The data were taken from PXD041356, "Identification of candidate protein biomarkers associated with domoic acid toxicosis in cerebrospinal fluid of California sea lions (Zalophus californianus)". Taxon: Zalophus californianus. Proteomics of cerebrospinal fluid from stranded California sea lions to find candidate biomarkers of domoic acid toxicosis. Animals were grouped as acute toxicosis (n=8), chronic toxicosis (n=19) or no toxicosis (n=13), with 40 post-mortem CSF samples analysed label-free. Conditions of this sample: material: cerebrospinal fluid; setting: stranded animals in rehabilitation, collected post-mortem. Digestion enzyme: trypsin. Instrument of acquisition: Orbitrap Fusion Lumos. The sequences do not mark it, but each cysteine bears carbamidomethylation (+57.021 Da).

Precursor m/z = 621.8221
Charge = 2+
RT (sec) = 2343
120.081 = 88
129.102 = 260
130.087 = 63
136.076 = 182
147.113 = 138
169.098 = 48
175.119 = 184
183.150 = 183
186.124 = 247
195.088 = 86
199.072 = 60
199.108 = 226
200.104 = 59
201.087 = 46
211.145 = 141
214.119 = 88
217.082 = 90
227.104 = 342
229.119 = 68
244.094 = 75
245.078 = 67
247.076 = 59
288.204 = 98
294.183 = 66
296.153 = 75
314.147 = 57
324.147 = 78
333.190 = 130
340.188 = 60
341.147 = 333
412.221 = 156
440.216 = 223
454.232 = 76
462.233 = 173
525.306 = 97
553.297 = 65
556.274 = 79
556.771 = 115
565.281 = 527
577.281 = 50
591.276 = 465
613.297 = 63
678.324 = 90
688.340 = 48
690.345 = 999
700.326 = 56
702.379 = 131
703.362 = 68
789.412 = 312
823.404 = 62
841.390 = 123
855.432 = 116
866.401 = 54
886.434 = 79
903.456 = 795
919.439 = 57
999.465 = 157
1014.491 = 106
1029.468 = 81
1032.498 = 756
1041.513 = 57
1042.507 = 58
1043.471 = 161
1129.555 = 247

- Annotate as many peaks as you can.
  175.119: y(1) +R, 333.190: y(3) +SA, 462.233: y(4) +E, 591.276: y(5) +E, 690.345: y(6) +V, 789.412: y(7) +V, 903.456: y(8) +N, 1032.498: y(9) +E, 1129.555: y(10) +P, 565.281: y(10)(2+), 211.145: b(2) +LP, 340.188: b(3) +E, 454.232: b(4) +N, 553.297: b(5) +V, 886.434: y(8)-NH3, 1014.491: y(9)-H2O, 556.274: y(10)-H2O(2+), 556.771: y(10)-NH3(2+), 183.150: a(2), 525.306: a(5), 186.124: int. NV-CO, 199.072: int. ES-H2O, 199.108: int. PE-CO, 214.119: int. NV, 217.082: int. ES, 227.104: int. PE, 229.119: int. VE, 244.094: int. EN, 341.147: int. PEN, 440.216: int. PENV

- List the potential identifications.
  LPENVVEESAR - 0.99

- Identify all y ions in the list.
  y1, y3, y4, y5, y6, y7, y8, y9 and y10.

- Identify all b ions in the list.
  b2, b3, b4 and b5.

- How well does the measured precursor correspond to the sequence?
  Since the calculated m/z is 621.8199, the error works out to +3.6 ppm.

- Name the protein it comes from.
  Alpha-2-macroglobulin (LOC113922167, A0A6J2D0A8), residues 936 to 946.